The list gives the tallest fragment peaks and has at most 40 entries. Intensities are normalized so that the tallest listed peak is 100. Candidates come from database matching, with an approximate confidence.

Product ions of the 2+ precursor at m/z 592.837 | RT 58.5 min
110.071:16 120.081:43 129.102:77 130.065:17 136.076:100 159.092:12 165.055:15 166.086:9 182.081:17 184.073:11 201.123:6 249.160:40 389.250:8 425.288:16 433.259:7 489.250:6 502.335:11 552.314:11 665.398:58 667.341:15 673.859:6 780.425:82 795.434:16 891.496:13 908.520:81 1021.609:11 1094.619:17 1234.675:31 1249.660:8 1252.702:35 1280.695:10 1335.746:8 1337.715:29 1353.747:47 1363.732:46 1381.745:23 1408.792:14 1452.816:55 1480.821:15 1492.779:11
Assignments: 389.250 [y3 +TRL], 502.335 [y4 +L], 665.398 [y5 +Y], 780.425 [y6 +D], 908.520 [y7 +K], 1021.609 [y8 +L], 891.496 [y7-NH3], 249.160 [a2], 136.076 [imm(Y)]
Match: YLKDYLTRL (99%)
Modifications: none
Chemical formula: C56H89N13O15
Matched intensity: 38%
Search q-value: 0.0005
From protein: Hyaluronidase-2 (HYAL2, Q12891)
Protein's organism: Homo sapiens
Neutral mass: 1183.659 Da
Residues whose order the peaks leave open: T7-L9

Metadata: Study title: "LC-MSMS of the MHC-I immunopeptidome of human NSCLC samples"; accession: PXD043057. The biological source of the sample is Homo sapiens. Proteogenomic study of the MHC class I immunopeptidome of primary non-small cell lung cancer tumors, using sample-specific RNA-seq databases to identify MHC I-associated peptides and classify them as mutated or unmutated tumor antigens. All runs are tumor samples from individual patients, some injected twice, with no treatment or control groups. Sample conditions: material: lung tumor tissue; clinical group: non-small cell lung carcinoma; extract: MHC class I immunoprecipitation (W6/32), eluted peptides. The spectra come from peptides that were not subjected to protease digestion. The instrument used was orbitrap.